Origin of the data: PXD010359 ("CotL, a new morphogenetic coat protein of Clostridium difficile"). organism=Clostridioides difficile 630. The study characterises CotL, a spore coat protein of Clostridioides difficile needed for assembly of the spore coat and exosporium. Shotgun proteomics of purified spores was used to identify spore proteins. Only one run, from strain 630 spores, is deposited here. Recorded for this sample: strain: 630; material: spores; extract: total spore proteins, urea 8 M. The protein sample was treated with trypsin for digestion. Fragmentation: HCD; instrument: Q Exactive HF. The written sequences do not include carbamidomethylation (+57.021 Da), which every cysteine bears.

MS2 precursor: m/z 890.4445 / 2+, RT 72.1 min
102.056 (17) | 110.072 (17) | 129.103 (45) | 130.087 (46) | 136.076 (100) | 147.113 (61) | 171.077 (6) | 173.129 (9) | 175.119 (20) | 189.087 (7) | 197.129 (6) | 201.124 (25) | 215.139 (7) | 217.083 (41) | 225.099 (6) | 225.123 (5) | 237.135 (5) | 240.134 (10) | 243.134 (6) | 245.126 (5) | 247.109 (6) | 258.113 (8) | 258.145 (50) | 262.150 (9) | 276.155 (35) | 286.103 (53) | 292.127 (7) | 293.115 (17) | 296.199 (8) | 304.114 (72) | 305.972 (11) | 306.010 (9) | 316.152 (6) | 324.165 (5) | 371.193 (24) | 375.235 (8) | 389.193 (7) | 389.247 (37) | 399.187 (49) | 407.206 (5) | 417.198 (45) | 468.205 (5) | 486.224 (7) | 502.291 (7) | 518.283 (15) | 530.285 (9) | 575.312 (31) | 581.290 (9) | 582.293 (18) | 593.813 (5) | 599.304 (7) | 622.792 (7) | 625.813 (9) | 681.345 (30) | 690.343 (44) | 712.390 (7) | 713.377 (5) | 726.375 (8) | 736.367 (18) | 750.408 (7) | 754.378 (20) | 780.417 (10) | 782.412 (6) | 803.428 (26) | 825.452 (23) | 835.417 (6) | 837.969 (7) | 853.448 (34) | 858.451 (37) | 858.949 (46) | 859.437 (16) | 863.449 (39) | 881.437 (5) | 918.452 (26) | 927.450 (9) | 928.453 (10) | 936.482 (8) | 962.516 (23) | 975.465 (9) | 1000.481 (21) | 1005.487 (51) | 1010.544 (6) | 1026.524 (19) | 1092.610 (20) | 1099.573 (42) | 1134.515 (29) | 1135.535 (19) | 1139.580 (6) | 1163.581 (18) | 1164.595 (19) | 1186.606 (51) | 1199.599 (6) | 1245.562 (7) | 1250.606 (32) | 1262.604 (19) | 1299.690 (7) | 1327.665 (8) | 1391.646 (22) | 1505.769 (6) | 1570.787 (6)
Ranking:
1. TDSLLSHVM[Oxidation]VYELEK [99%]
Calculated monoisotopic mass: 1778.8761 Da; Precursor error: -0.9 ppm; Matched intensity: 71%; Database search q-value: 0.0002; From protein: Phosphate butyryltransferase (Phosphotransbutyrylase) (ptb1, Q189Q9); Location: 118-132; Protein's organism: Clostridioides difficile; Observed mass: 1778.874 Da
Marked peaks: imm(E) 102.056, imm(H) 110.072, y1-18 129.103, y1-17 130.087, imm(Y) 136.076, y1 147.113, SL-28 internal 173.129, a2 189.087, SL internal 201.124, EL-28 internal 215.139, b2 217.083, SH internal 225.099, EL-18 internal 225.123, HV internal 237.135, EL internal 243.134, y2-18 258.145, y2 276.155, b3-18 286.103, YE internal 293.115, b3 304.114, DSL internal 316.152, SHV internal 324.165, y3 389.247, b4-18 399.187, b4 417.198, a5 502.291, y4 518.283, b5 530.285, y9(2+) 582.293, y10-64(2+) 593.813, b6-18 599.304, y10(2+) 625.813, y5 681.345, a7 726.375, b7-18 736.367, y13-64(2+) 750.408, b7 754.378, y6 780.417, y13(2+) 782.412, a8 825.452, b8 853.448, parent-64(2+) 858.451, parent-64(2+) 13C 858.949, y7-64 863.449, parent-18(2+) 881.437, y7 927.450, y7 13C 928.453, b9-64 936.482, y8-64 962.516, b9 1000.481, y8 1026.524, y9 1163.581, y10-64 1186.606, y10 1250.606, b11 1262.604, y11-64 1299.690, b12-64 1327.665, b12 1391.646